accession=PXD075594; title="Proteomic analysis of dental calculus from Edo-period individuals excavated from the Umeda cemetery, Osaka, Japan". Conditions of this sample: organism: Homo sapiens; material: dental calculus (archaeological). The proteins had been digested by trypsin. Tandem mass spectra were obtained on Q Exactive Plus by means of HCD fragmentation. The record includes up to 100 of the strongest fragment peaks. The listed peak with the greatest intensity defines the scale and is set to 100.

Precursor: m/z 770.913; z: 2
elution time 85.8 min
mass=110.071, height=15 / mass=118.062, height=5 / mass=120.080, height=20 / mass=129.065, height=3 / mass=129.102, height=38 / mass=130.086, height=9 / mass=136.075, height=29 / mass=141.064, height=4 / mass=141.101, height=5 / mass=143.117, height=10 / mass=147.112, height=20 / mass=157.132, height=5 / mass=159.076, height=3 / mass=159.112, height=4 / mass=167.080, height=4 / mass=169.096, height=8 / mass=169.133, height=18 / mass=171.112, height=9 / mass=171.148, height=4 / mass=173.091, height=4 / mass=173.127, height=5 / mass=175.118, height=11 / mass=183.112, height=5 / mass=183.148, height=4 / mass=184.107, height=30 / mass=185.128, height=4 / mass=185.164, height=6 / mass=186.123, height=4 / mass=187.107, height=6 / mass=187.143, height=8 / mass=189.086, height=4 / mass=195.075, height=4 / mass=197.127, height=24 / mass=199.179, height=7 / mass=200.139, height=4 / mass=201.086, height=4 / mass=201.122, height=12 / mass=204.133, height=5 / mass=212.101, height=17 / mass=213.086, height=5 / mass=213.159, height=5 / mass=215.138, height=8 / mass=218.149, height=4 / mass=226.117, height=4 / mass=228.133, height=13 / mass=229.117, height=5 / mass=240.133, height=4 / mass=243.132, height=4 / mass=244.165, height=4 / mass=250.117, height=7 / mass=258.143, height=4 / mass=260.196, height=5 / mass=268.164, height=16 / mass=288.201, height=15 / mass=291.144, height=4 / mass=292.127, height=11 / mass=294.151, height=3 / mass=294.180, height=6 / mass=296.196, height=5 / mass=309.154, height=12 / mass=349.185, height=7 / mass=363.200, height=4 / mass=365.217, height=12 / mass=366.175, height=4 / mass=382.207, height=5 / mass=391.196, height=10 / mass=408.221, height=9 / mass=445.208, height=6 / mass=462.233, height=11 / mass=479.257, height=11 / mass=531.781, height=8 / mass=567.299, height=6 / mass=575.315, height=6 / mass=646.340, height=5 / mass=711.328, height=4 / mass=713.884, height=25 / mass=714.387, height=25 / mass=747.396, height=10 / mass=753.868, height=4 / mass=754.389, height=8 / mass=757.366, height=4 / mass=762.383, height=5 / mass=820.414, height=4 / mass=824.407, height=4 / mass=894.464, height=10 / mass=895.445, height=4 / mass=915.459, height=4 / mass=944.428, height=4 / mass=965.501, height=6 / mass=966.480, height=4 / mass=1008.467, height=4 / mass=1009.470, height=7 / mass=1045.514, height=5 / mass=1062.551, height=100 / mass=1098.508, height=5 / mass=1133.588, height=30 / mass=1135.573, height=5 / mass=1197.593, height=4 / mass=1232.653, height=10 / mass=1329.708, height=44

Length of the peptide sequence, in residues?
The peptide has 15 residues.

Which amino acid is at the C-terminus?
Arginine, i.e. R.

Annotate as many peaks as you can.
  120.080 immonium F
  141.064 int AS-H2O
  141.101 int AP-CO
  143.117 int VA-CO
  159.076 int AS
  169.096 int AP
  169.133 int PV-CO
  171.112 int VA
  173.091 int TA
  175.118 y1
  184.107 a2
  195.075 b2-NH3
  197.127 int PV
  201.086 int AE
  212.101 b2
  215.138 int EL-CO
  240.133 int APA
  243.132 int EL
  268.164 int PVA
  288.201 y2
  291.144 b3-H2O
  292.127 b3-NH3
  294.180 int PPV
  309.154 b3
  365.217 int PPVA
  391.196 b4-NH3
  408.221 b4
  462.233 b5-NH3
  479.257 b5
  531.781 y10++
  567.299 y11++
  575.315 y5
  713.884 y14++
  714.387 y14++ iso1
  747.396 y7
  762.383 parent-NH3++
  894.464 y8
  965.501 y9
  1045.514 y10-NH3
  1062.551 y10
  1133.588 y11
  1232.653 y12
  1329.708 y13

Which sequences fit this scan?
1. NPPVAPAFTASAELR	almost certain

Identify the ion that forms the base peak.
The m/z 1062.551 peak is y10, meaning the last 10 residues (PAFTASAELR), charge 1+.